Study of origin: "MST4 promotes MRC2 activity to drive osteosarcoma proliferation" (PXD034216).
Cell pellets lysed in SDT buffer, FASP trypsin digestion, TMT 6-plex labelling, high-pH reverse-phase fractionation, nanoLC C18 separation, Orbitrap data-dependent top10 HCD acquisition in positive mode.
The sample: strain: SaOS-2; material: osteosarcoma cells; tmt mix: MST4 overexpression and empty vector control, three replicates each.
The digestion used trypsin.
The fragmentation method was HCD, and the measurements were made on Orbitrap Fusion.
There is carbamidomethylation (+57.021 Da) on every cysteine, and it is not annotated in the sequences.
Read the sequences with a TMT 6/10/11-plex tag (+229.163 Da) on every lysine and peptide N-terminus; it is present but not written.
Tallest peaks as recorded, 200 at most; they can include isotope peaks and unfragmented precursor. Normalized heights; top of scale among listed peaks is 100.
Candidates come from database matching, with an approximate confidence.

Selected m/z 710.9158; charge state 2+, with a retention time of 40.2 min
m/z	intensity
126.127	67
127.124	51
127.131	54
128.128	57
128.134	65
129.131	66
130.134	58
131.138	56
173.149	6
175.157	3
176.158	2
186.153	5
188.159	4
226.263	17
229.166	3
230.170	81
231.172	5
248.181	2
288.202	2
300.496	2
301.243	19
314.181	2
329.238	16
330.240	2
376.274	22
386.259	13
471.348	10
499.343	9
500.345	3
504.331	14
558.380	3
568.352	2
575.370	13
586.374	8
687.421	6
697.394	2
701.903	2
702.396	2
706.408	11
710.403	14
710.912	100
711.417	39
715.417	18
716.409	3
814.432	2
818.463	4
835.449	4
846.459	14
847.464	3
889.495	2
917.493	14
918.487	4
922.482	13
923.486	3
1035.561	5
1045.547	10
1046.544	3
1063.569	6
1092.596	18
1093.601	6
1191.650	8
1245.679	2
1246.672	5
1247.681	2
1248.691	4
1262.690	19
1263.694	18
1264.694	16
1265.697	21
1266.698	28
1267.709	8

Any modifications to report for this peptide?
Modifications to report: none.

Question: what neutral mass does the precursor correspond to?
The value is 1419.817 Da, the product of (m/z − 1.00728) and 2.

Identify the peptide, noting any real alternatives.
VGLSEMAQK
How sure: 0.99
Not ruled out: nothing close

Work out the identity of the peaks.
p^2 (710.91), cleaved tag (230.17), reporter (126.13), reporter (129.13), reporter (128.13), reporter (130.13), reporter (128.13), reporter (131.14), reporter (127.13), reporter (127.12), p^2 M+1 (711.42), y_1 (376.27), a_1 (301.24), y_8 (1092.60), b_5 (715.42), b_1 (329.24), b_6 (846.46), y_2 (504.33), b_7 (917.49), y_3 (575.37), y_6 (922.48), b_2 (386.26), y_4 (706.41), b_8 (1045.55), a_3 (471.35), b_3 (499.34), b_4 (586.37), y_8 M+1 (1093.60), a_5 (687.42), y_7 (1035.56), cleaved tag M+1 (231.17), y_5 (835.45), a_6 (818.46), b_6 M+1 (847.46), b_3 M+1 (500.35), a_4 (558.38), y_6 M+1 (923.49), b_8 M+1 (1046.54), a_7 (889.50), p-NH3^2 (702.40), p-H2O^2 (701.90), b_1 M+1 (330.24)

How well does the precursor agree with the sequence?
+0.6 ppm, based on a calculated m/z of 710.9153.

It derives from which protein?
ATPase family gene 2 protein homolog A (AFG2A, Q8NB90), residues 111 to 119.